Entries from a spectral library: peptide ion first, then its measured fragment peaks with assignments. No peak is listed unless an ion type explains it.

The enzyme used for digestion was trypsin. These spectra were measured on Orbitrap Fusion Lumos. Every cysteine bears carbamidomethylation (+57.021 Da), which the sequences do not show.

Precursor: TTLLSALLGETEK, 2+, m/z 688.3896
[129.102,24] y1-H2O; [130.086,16] y1-NH3; [143.118,7] internal-LG-CO; [147.112,18] y1
[159.077,5] internal-SA; [171.112,7] internal-LG; [173.128,11] internal-LS-CO; [175.107,15] a2
[185.092,37] b2-H2O; [187.071,5] internal-GE; [187.144,11] internal-TL-CO; [197.128,7] internal-TL-H2O
[199.180,15] internal-LL-CO; [201.123,17] internal-LS; [203.102,23] b2; [215.138,14] internal-TL
[227.175,9] internal-LL; [254.150,7] internal-LSA-H2O; [258.144,7] y2-H2O; [272.162,8] internal-LSA
[298.176,61] b3-H2O; [300.155,6] internal-LGE; [316.186,14] b3; [377.202,19] y3
[385.247,6] internal-LLSA; [488.231,5] y4-H2O; [506.250,5] y4; [563.267,45] y5
[676.350,34] y6; [789.434,32] y7; [860.472,32] y8; [929.490,8] y9-H2O
[947.505,100] y9; [1042.573,6] y10-H2O; [1060.587,47] y10; [1173.673,26] y11
Estimated probability: 99%

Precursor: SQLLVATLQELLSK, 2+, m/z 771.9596
[147.113,5] y1; [185.165,3] internal-LV-CO; [188.103,3] a2; [199.071,6] b2-NH3
[199.181,9] internal-LL-CO; [201.124,3] internal-LS; [213.160,3] internal-LV; [215.139,3] internal-TL
[216.098,100] b2; [216.136,3] y2-H2O; [227.176,9] internal-LL; [234.145,9] y2
[242.150,6] internal-QL; [258.109,4] internal-QE; [311.172,4] b3-H2O; [312.156,5] b3-NH3
[326.245,3] internal-LLV; [329.183,64] b3; [343.199,3] internal-TLQ; [347.230,7] y3
[371.194,8] internal-LQE; [414.271,4] a4; [424.256,3] b4-H2O; [425.242,3] b4-NH3
[442.267,13] b4; [460.313,9] y4; [472.242,3] internal-TLQE; [541.333,3] b5
[589.357,9] y5; [700.392,3] y6-NH3; [717.416,9] y6; [830.499,9] y7
[931.548,19] y8; [984.570,4] y9-H2O; [1002.585,46] y9; [1083.637,4] y10-H2O
[1101.653,34] y10; [1214.738,16] y11; [1327.818,10] y12
Estimated probability: 99%

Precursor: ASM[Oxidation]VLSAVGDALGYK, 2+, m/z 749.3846
[129.102,73] y1-H2O; [130.086,21] y1-NH3; [136.076,72] immonium Y; [143.118,16] internal-AV-CO
[147.113,39] y1; [171.113,11] internal-AV; [173.128,18] internal-LS-CO; [183.113,16] internal-LS-H2O
[185.165,20] internal-VL-CO; [201.123,19] internal-LS; [213.160,11] internal-VL; [228.135,12] internal-AVG
[235.075,10] internal-SM[Oxidation]; [244.094,15] internal-GDA; [288.103,13] b3-H2O; [306.113,51] b3
[315.167,26] internal-SAVG; [334.144,13] internal-SM[Oxidation]V; [343.161,11] internal-AVGD; [367.199,23] y3
[377.185,13] a4; [405.182,25] b4; [480.285,13] y4; [551.321,25] y5
[723.370,52] y7; [822.439,31] y8; [893.477,37] y9; [980.511,100] y10
[1093.598,80] y11; [1192.665,23] y12
Estimated probability: 99%